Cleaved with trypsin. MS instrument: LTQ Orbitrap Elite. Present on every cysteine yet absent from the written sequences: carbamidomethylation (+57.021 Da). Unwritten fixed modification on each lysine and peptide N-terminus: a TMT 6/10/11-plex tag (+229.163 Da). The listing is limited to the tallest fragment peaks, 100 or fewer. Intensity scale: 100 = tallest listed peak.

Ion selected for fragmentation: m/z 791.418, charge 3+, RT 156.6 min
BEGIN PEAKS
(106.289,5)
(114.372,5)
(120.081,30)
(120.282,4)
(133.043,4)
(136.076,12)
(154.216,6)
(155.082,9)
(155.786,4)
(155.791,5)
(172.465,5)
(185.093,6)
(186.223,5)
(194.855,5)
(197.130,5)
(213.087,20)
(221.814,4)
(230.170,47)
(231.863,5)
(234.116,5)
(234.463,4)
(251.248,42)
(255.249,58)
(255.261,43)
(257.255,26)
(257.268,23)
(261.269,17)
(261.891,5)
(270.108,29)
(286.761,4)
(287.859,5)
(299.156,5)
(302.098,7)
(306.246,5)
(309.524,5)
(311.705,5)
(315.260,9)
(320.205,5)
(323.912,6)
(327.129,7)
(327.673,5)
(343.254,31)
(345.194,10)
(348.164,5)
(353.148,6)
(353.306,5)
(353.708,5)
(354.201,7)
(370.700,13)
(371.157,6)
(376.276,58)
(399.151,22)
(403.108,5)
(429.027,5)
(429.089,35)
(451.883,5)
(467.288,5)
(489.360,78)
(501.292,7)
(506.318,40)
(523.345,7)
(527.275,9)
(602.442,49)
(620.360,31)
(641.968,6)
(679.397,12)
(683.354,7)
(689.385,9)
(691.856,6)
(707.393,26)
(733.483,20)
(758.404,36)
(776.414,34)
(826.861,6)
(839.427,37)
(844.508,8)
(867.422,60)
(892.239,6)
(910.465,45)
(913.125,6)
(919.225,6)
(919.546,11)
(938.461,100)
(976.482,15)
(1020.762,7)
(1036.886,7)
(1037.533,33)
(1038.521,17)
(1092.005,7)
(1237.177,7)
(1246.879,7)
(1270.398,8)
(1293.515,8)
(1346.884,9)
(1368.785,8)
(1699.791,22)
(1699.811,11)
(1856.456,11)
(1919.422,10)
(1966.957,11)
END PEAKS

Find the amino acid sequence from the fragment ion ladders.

Converting the precursor at m/z 791.418 (3+) to neutral mass gives 2371.232 Da.

Stepping through the y ions from the C-terminus, beginning from water plus a proton (19.018):
y1 376.276: +357.258 = K(+229.16)
y2 489.360: +113.084 = L/I
y3 602.442: +113.082 = L/I
y4 733.483: +131.041 = M
y 919.546: +186.063 = possibly W, or A + D, or E + G
How far from the last y ion to MH+? 1452.69 = a gap, left open

The b ladder begins at 1.007 (a proton) and is read from the N-terminus:
b1 343.254: +342.247 = L/I with the terminal +229.16
b2 506.318: +163.064 = Y
b3 620.360: +114.042 = N
b4 707.393: +87.033 = S
b5 867.422: +160.029 = C(+57.02)
b6 938.461: +71.039 = A
b7 1037.533: +99.072 = V

Given the precursor mass, the b ion at 1037.533 and the y ion at 919.546 break bonds that are 416.17 apart: a gap, left open

These singly charged ions give only part of the sequence: LYNSCAV<416.17><186.063>MLLK. I and L are not distinguished.

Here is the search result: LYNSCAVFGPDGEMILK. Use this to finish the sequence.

416.17 = FGPD (calculated 416.170)
186.063 = GE (calculated 186.064)
The peptide's calculated mass is 2371.232 Da.

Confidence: confident
Peak annotations:
376.276 → y1
489.360 → y2
602.442 → y3
733.483 → y4
919.546 → y6
343.254 → b1
506.318 → b2
620.360 → b3
707.393 → b4
867.422 → b5
938.461 → b6
1037.533 → b7
844.508 → y5-H2O
689.385 → b4-H2O
315.260 → a1
679.397 → a4
839.427 → a5
910.465 → a6
270.108 → internal GPD
302.098 → internal DGE
327.129 → internal GPDG
399.151 → internal PDGE
120.081 → imm F
133.043 → imm C(cam)
136.076 → imm Y
230.170 → whole tag